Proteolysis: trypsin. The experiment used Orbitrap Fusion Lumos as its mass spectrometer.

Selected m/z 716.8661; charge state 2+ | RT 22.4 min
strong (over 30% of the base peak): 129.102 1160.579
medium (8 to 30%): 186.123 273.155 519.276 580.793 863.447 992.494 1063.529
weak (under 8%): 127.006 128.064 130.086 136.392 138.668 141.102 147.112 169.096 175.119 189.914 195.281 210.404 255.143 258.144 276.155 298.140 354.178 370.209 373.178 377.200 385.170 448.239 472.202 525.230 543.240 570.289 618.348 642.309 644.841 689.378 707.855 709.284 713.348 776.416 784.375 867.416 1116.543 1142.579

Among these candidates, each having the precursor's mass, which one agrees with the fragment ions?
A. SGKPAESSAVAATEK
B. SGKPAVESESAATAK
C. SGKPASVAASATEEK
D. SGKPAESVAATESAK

SGKPAESSAVAATEK (A). Ion matches (b and y): 17 for A, 8 for B, 9 for C and 11 for D.

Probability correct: 99%
Peak labels: y1 (147.112), y2 (276.155), y3 (377.200), y4 (448.239), y5 (519.276), y6 (618.348), y7 (689.378), y8 (776.416), y9 (863.447), y10 (992.494), y11 (1063.529), y12 (1160.579), y12++ (580.793), y13++ (644.841), b3 (273.155), b4 (370.209), b6 (570.289), y1-H2O (129.102), y1-NH3 (130.086), y2-H2O (258.144), y12-H2O (1142.579), b3-H2O (255.143), parent-H2O++ (707.855), PA-CO internal (141.102), PA internal (169.096), GK internal (186.123), PAE internal (298.140), PAES internal (385.170), PAESS internal (472.202), PAESSA internal (543.240)